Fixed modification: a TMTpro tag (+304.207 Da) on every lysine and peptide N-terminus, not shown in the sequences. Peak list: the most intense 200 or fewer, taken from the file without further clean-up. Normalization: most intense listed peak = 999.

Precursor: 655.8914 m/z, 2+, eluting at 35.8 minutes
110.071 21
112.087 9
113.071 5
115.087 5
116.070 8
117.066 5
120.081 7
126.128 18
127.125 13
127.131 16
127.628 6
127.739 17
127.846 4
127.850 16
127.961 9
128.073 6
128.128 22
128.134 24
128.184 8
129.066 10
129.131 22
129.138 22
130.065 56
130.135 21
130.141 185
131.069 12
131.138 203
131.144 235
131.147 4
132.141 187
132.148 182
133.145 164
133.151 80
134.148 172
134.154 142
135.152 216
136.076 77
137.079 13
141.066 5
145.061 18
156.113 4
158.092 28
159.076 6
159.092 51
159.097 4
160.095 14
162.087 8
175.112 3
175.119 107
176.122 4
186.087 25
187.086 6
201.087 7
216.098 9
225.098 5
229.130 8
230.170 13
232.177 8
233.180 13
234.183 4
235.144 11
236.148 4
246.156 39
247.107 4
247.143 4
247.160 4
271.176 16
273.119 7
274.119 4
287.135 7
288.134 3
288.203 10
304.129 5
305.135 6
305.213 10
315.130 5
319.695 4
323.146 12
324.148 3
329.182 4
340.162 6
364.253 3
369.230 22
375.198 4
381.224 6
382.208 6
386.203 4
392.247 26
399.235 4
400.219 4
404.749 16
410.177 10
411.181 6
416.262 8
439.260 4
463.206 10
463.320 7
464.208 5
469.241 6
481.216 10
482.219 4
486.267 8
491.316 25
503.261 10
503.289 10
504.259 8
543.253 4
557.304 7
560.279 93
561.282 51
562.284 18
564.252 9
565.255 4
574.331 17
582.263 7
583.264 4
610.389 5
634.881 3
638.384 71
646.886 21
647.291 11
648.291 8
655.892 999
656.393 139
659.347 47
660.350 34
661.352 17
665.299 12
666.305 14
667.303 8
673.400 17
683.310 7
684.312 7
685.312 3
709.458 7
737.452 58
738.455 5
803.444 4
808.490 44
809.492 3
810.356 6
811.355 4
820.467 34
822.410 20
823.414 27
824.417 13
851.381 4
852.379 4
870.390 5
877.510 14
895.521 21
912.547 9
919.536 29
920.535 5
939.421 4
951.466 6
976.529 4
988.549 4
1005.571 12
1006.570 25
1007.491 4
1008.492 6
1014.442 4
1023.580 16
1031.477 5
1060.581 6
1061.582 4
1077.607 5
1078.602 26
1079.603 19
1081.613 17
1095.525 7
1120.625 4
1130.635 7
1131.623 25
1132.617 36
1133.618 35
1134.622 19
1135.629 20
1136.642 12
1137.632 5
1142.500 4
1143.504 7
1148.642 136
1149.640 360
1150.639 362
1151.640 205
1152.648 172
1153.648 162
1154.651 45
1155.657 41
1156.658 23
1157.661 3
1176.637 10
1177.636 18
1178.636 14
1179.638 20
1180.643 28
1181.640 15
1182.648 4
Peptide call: SVFVASQLR (confident, 99%)
Modified residues: only the fixed ones
Precursor error: +0.3 ppm
Cleavages seen: 8 of 8
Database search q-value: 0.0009
Order not shown by the fragments: none
Assignments: y1 = 175.119, y2 = 288.203, y3 = 416.262, y4 = 503.289, y5 = 574.331, y6 = 673.400, y7 = 820.467, y8 = 919.536, b1 = 392.247, b2 = 491.316, b3 = 638.384, b4 = 737.452, b5 = 808.490, b6 = 895.521, b7 = 1023.580, y1-NH3 = 158.092, y2-NH3 = 271.176, y3-NH3 = 399.235, y4-NH3 = 486.267, y5-NH3 = 557.304, y7-NH3 = 803.444, b6-H2O = 877.510, b7-H2O = 1005.571, a1 = 364.253, a2 = 463.320, a3 = 610.389, a4 = 709.458, parent-H2O²⁺ = 646.886, parent²⁺ = 655.892, ASQ internal = 287.135, SQL internal = 329.182, VASQ internal = 386.203, ASQL internal = 400.219, Imm-R-NH3 = 112.087, Imm-F = 120.081, whole tag = 305.213, tag reporter = 126.128, tag reporter = 127.125, tag reporter = 127.131, tag reporter = 128.128, tag reporter = 128.134, tag reporter = 129.131, tag reporter = 129.138, tag reporter = 130.135, tag reporter = 130.141, tag reporter = 131.138, tag reporter = 131.144, tag reporter = 131.147, tag reporter = 132.141, tag reporter = 132.148, tag reporter = 133.145, tag reporter = 133.151, tag reporter = 134.148, tag reporter = 134.154, tag reporter = 135.152, y1-NH3 isotope = 159.097, y1 isotope = 176.122, parent²⁺ isotope = 656.393, b4 isotope = 738.455, b5 isotope = 809.492, y8 isotope = 920.535

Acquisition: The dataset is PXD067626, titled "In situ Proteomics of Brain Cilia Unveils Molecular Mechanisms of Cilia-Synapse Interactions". Biological source: Mus musculus. Recorded for this sample: extract: streptavidin-enriched biotinylated proteins; fraction: fraction 3. Proteolysis: trypsin. MS/MS fragmentation: HCD.